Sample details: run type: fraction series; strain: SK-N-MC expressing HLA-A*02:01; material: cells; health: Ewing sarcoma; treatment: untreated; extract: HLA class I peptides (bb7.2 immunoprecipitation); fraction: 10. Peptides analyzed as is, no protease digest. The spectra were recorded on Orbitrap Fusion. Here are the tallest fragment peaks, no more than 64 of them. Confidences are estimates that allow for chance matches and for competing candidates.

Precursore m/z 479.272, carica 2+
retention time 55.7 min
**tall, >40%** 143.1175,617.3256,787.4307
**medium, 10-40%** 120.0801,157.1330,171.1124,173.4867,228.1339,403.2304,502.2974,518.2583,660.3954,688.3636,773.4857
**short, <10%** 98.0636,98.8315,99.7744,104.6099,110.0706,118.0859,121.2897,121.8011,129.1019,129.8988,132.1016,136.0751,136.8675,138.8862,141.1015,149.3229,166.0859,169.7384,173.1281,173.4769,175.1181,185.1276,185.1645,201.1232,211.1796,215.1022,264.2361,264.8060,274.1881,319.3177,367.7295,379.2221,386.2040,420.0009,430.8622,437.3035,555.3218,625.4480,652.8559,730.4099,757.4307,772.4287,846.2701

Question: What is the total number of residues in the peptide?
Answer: Peptide length = 9 residues.

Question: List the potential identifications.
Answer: {"GLGLDVERV": 0.99}

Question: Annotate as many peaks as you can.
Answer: y1 +V (118.0859) | y2 +R (274.1881) | y3 +E (403.2304) | y4 +V (502.2974) | y5 +D (617.3256) | y6 +L (730.4099) | y7 +G (787.4307) | b2 +GL (171.1124) | b3 +G (228.1339) | y3-NH3 (386.2040) | a2 (143.1175) | DV internal (215.1022)

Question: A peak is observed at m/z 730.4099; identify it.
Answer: The signal at m/z 730.4099 corresponds to y6, namely the last 6 residues (LDVERV), charge 1+.

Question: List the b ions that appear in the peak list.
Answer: b2 and b3.

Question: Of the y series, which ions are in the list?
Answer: y1, y2, y3, y4, y5, y6 and y7.